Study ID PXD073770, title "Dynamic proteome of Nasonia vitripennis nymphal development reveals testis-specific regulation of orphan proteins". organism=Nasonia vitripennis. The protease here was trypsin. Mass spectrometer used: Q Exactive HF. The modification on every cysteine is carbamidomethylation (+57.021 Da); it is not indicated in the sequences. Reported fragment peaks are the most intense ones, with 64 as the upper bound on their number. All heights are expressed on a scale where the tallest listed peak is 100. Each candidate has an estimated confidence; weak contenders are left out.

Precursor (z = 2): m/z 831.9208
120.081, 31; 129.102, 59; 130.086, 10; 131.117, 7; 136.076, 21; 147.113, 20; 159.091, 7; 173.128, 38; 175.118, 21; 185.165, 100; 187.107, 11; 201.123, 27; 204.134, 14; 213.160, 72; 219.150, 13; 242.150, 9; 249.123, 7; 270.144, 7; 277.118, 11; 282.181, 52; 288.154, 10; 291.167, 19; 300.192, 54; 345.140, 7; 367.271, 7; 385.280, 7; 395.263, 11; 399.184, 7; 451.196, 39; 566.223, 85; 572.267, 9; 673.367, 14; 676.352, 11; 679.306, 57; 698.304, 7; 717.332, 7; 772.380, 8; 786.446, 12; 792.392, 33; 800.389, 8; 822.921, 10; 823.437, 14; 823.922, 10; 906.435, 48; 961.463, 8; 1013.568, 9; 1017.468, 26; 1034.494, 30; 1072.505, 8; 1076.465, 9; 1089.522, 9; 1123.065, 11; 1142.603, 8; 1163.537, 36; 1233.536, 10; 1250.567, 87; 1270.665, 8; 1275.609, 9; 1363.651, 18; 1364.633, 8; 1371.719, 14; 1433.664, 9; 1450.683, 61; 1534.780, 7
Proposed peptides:
  LVSLSEQNLIDCSGK, 99%
Calculated monoisotopic mass: 1661.8294 Da; Share of listed intensity explained: 75%; Source protein: Cathepsin L (A0A7M7QEV7); Taxon: Nasonia vitripennis; Measured neutral mass: 1661.827 Da; Order not fixed by the main ion series: L1-V2
Peak labels: y1 = 147.11, y2 = 204.13, y3 = 291.17, y4 = 451.20, y5 = 566.22, y6 = 679.31, y7 = 792.39, y8 = 906.44, y9 = 1034.49, y10 = 1163.54, y11 = 1250.57, y12 = 1363.65, y13 = 1450.68, b2 = 213.16, b3 = 300.19, y1-H2O = 129.10, y1-NH3 = 130.09, y2-NH3 = 187.11, y9-NH3 = 1017.47, y11-NH3 = 1233.54, y13-NH3 = 1433.66, y13-NH3²⁺ = 717.33, b3-H2O = 282.18, b4-H2O = 395.26, a2 = 185.17, p-H2O²⁺ = 822.92, internal SL-CO = 173.13, internal SL = 201.12, internal SLS-H2O = 270.14, internal SLS = 288.15, internal SEQ = 345.14